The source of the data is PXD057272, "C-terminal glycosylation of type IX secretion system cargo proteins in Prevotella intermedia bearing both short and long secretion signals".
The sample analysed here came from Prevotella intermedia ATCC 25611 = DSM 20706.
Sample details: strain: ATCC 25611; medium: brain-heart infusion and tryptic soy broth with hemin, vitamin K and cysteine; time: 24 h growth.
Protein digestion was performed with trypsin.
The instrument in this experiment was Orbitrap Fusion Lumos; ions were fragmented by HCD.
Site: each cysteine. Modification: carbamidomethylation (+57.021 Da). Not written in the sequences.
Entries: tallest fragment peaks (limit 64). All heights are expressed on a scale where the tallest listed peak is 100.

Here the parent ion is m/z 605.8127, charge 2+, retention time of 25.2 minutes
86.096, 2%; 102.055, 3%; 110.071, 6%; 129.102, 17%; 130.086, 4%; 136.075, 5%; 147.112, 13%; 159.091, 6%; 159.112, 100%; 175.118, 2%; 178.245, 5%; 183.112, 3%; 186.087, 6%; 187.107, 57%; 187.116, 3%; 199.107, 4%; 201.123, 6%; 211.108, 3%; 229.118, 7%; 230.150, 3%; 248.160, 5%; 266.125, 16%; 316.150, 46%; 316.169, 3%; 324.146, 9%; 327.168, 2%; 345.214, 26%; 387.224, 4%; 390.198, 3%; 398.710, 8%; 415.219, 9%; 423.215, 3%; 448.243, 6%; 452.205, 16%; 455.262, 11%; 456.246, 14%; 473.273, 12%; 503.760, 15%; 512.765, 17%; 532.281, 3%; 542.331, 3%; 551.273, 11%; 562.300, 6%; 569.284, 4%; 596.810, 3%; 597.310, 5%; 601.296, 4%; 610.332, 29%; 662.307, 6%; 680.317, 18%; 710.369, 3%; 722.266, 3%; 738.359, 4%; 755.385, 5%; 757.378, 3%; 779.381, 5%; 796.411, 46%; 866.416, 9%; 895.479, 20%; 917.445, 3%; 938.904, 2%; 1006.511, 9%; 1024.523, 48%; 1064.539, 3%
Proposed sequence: SVEVWHQPTK, probability 99%
Mods: none; Elemental formula: C55H83N15O16; Share of listed intensity explained: 88%; Backbone bonds with an ion: 9 of 9; Neutral mass: 1209.611 Da; Termini: one end was not made by the enzyme; Order not fixed by the main ion series: none
Annotated peaks: 159.112 is a_2 | 187.107 is b_2 | 1024.523 is y_8 | 796.411 is y_6 | 316.150 is b_3 | 610.332 is y_5 | 345.214 is y_3 | 895.479 is y_7 | 129.102 is y_1-H2O | 512.765 is y_8²⁺ | 266.125 is int(HQ) | 452.205 is int(WHQ) | 503.760 is y_8-H2O²⁺ | 456.246 is y_4-NH3 | 147.112 is y_1 | 473.273 is y_4 | 455.262 is y_4-H2O | 551.273 is int(VWHQ) | 324.146 is int(WH) | 415.219 is b_4 | 866.416 is b_7 | 1006.511 is y_8-H2O | 398.710 is y_6²⁺ | 229.118 is int(VE) | 562.300 is y_9²⁺ | 110.071 is immonium H | 201.123 is int(VE-CO) | 159.091 is immonium W | 448.243 is y_7²⁺ | 248.160 is y_2 | 779.381 is y_6-NH3 | 738.359 is b_6 | 130.086 is y_1-NH3 | 601.296 is b_5 | 387.224 is a_4 | 199.107 is int(PT) | 390.198 is y_6-NH3²⁺ | 423.215 is int(VWH) | 102.055 is immonium E | 230.150 is y_2-H2O | 596.810 is prec-H2O²⁺ | 211.108 is int(VE-H2O) | 327.168 is int(QPT)